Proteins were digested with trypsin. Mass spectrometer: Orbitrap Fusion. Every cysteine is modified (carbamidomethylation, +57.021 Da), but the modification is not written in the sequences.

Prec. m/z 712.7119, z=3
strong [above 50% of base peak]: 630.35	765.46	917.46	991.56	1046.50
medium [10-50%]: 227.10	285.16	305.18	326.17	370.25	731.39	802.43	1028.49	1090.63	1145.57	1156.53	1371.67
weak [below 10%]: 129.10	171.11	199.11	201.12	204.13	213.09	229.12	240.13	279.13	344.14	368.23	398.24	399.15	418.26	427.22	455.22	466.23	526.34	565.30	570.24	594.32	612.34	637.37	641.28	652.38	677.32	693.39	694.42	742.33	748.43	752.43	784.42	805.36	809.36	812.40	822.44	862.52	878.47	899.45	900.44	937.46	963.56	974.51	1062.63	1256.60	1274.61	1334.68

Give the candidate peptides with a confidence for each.
1) LGNIKPAAPEVEDATPDITGK 0.99

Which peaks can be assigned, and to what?
991.56: b10, 765.46: b8, 630.35: y6, 917.46: y9, 1046.50: y10, 731.39: y7, 802.43: y8, 1090.63: b11, 1028.49: y10-H2O, 1145.57: y11, 227.10: int(PE), 305.18: y3, 326.17: int(PEV), 1371.67: y13, 285.16: b3, 370.25: a4, 418.26: y4, 570.24: int(PEVED), 368.23: int(KPAA), 899.45: y9-H2O, 862.52: b9, 398.24: b4, 784.42: y8-H2O, 748.43: b8-NH3, 963.56: a10, 129.10: y1-H2O, 1274.61: y12, 455.22: int(PEVE), 229.12: int(EV), 427.22: int(TPDI), 240.13: int(PAA), 199.11: int(TP), 526.34: b5, 213.09: int(PD), 694.42: b7, 201.12: y4-NH3^2, 204.13: y2, 1062.63: a11, 344.14: int(VED), 171.11: b2, 1256.60: y12-H2O, 466.23: int(PAAPE), 565.30: int(PAAPEV), 641.28: int(PEVEDA), 974.51: y19-H2O^2

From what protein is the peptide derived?
RNA helicase (APY09_05325, A0A0V8RS62), residues 36 to 56.

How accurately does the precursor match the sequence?
Since the calculated m/z is 712.7109, the error works out to +1.3 ppm.